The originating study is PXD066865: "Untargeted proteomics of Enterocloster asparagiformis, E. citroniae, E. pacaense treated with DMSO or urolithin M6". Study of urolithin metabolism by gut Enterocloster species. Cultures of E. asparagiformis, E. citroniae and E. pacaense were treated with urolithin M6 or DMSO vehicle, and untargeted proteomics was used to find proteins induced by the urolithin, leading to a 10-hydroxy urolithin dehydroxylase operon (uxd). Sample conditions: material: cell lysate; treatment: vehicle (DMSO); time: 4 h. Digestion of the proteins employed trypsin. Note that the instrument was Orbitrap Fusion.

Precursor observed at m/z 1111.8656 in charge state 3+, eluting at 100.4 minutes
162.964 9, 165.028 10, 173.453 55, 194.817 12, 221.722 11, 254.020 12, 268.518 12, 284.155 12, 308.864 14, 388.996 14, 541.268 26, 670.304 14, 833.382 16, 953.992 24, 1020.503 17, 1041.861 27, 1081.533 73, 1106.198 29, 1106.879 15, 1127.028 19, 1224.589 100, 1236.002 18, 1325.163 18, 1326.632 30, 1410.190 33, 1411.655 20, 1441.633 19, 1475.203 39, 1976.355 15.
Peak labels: 1081.533 -> y10; 541.268 -> y10++; 1326.632 -> y13 +GST; 1441.633 -> y14 +D; 1224.589 -> y23++; 1410.190 -> y27++; 1127.028 -> b22++; 1106.198 -> prec-NH3+++
Putative peptide: VSAQEGNSLPVSAFKDYVDGSTPSGSSAYEKR
Probability: 60%
Also possible: n/a